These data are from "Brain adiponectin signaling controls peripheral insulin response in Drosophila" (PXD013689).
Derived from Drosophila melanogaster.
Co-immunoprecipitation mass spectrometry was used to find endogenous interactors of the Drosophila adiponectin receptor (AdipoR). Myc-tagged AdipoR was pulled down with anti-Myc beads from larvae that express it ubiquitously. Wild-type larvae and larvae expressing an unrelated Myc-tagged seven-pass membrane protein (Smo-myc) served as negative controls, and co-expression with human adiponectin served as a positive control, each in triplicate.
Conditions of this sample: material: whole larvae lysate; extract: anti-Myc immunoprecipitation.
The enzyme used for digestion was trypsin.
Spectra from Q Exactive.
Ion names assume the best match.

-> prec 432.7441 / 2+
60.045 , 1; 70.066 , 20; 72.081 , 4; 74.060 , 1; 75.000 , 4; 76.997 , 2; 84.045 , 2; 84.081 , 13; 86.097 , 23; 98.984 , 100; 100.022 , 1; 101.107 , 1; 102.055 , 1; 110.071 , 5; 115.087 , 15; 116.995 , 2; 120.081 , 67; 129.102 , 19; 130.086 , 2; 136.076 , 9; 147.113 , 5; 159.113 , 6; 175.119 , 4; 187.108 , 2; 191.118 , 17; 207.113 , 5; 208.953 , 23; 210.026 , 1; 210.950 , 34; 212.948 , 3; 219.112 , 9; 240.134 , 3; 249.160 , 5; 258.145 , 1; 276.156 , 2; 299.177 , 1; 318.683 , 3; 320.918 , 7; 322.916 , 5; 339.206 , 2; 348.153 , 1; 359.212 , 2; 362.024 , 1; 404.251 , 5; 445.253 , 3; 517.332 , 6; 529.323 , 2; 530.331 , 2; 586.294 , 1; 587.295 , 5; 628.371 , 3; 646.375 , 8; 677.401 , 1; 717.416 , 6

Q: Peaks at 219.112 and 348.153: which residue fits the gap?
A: They sit 129.041 apart, and that matches glutamate (E) (residue mass 129.043).

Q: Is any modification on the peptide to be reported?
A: Modifications to report: none.

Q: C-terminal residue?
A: Lysine, K.

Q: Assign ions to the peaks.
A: 147.113 = y1 +K, 276.156 = y2 +E, 404.251 = y3 +K, 517.332 = y4 +I, 646.375 = y5 +E, 717.416 = y6 +A, 359.212 = y6^2+, 219.112 = b2 +FA, 348.153 = b3 +E, 129.102 = y1-H2O, 130.086 = y1-NH3, 258.145 = y2-H2O, 628.371 = y5-H2O, 191.118 = a2, 84.045 = immonium E-H2O, 84.081 = immonium K-NH3, 86.097 = immonium L/I, 101.107 = immonium K, 102.055 = immonium E, 120.081 = immonium F

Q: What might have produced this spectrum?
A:
1. FAEIKEK (confidence 0.99)